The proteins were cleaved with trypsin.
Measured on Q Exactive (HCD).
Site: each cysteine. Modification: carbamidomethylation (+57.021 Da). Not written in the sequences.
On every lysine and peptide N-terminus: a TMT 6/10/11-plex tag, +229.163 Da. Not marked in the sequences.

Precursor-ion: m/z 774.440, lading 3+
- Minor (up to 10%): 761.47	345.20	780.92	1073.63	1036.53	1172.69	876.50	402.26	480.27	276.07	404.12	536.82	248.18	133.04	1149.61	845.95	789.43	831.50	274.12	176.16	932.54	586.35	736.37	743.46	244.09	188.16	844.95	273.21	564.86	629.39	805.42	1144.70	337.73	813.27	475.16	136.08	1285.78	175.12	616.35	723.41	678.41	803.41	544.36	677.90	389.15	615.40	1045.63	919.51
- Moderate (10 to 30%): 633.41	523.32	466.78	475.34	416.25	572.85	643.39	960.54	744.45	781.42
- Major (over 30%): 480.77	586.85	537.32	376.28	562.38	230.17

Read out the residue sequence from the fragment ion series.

The uncharged mass of the precursor at m/z 774.440 (3+) is 2320.298 Da.

Beginning at water plus a proton (19.018), read the y ions from the C-terminus:
y1 376.28: +357.26 = K(+229.16)
y2 475.34: +99.06 = V
y3 562.38: +87.04 = S
y4 633.41: +71.03 = A
y5 761.47: +128.06 = Q
y6 876.50: +115.03 = D
y7 1036.53: +160.03 = C(+57.02)
y8 1149.61: +113.08 = L/I
Whole peptide (MH+) minus the last y ion: 1171.70 = a stretch that the mass alone does not identify

b ions in order from the N-terminus, measured from a proton (1.007):
b1 345.20: +344.19 = D with the terminal +229.16
b3 831.50: +486.30 = a gap that could be E + K(+229.16)
b4 960.54: +129.04 = E
b5 1073.63: +113.09 = L/I
b6 1172.69: +99.06 = V
b7 1285.78: +113.09 = L/I

That gives D{486.30}ELVLCDQASVK; these steps do not settle the rest. L = Leu or Ile.

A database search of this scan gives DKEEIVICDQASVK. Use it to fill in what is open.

486.30: K(+229.16)E, 486.300 by calculation
The peptide's calculated mass is 2320.292 Da.

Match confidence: 99%
Interpreted peaks: 133.04 (imm(C(cam))), 230.17 (intact tag), 244.09 (int. DQ), 274.12 (int. IC), 276.07 (int. CD), 345.20 (b1), 376.28 (y1), 389.15 (int. ICD), 404.12 (int. CDQ), 416.25 (b3++), 475.16 (int. CDQA), 475.34 (y2), 480.77 (b4++), 537.32 (b5++), 544.36 (y3-H2O), 562.38 (y3), 586.85 (b6++), 615.40 (y4-H2O), 616.35 (int. KEE), 633.41 (y4), 643.39 (b7++), 723.41 (b8++), 743.46 (y5-H2O), 744.45 (y5-NH3), 761.47 (y5), 780.92 (b9++), 781.42 (b9++ iso1), 831.50 (b3), 844.95 (b10++), 876.50 (y6), 932.54 (a4), 960.54 (b4), 1036.53 (y7), 1045.63 (a5), 1073.63 (b5), 1144.70 (a6), 1149.61 (y8), 1172.69 (b6), 1285.78 (b7)